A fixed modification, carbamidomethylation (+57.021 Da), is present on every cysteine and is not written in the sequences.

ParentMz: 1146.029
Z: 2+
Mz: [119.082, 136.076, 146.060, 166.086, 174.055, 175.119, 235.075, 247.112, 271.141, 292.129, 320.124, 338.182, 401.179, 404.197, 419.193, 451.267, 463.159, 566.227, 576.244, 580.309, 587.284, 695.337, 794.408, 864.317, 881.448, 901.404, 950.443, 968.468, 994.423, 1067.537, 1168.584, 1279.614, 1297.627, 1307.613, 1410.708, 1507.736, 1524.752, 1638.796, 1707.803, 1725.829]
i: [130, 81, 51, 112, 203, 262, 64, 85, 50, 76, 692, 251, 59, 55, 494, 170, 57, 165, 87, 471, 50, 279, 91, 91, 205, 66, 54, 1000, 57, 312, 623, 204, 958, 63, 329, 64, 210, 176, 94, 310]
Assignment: TW(+31.99)VM(+15.99)SNNIETVSSVDEIYR
Probability: 90%
Modified residues: dioxidation on W2 and oxidation on M4
Bond coverage: 16 of 18
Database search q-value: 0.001
Protein's organism: Spodoptera frugiperda
Peak annotations: 136.076 is Y immonium | 175.119 is y1 | 235.075 is int(M(+15.99)S) | 247.112 is int(VM(+15.99)) | 292.129 is a2 | 320.124 is b2 | 338.182 is y2 | 401.179 is b3-H2O | 419.193 is b3 | 451.267 is y3 | 463.159 is int(M(+15.99)SNN) | 566.227 is b4 | 580.309 is y4 | 695.337 is y5 | 794.408 is y6 | 864.317 is b7-NH3 | 968.468 is y8 | 994.423 is b8 | 1067.537 is y9 | 1168.584 is y10 | 1279.614 is y11-H2O | 1297.627 is y11 | 1410.708 is y12 | 1507.736 is y13-NH3 | 1524.752 is y13 | 1638.796 is y14 | 1725.829 is y15

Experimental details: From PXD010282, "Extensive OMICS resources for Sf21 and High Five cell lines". Organisms in this study: Spodoptera frugiperda and Trichoplusia ni. Conditions of this sample: strain: Sf21; material: cells; extract: tryptic peptides, high pH reversed-phase prefractionated; method: MaxQuant Andromeda peak list, HCD FTMS. The sample was digested using trypsin. Fragment peaks have been charge-reduced to 1+ wherever their charge could be determined.